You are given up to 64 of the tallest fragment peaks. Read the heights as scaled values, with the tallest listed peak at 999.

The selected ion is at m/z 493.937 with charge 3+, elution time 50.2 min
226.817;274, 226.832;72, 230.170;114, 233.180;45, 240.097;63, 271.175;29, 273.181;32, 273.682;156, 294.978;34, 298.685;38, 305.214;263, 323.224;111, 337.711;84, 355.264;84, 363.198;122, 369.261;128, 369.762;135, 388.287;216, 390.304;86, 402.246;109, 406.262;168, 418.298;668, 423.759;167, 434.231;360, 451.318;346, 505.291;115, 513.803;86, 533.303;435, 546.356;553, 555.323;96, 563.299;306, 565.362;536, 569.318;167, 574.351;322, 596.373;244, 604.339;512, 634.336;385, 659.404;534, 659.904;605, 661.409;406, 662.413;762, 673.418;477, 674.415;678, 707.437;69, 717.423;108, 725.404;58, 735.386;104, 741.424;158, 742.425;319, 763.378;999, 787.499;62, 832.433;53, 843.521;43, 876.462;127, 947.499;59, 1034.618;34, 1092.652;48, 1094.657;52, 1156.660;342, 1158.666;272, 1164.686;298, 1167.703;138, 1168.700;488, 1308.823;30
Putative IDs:
#1 [TMTpro]-EEAELAVASTR: 99%
Modifications: a TMTpro tag on the N-terminus; Chemical formula: C56[13C]7H107N15[15N]2O23; Cleavages seen: 7 of 10; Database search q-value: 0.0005
Peak assignments: 305.214 -> whole tag; 363.198 -> y3; 406.262 -> a1; 434.231 -> y4; 533.303 -> y5; 563.299 -> b2; 604.339 -> y6; 634.336 -> b3; 717.423 -> y7; 735.386 -> a4; 763.378 -> b4; 876.462 -> b5; 947.499 -> b6

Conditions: Proteolysis was carried out with trypsin. The instrument in this experiment was Orbitrap Fusion Lumos.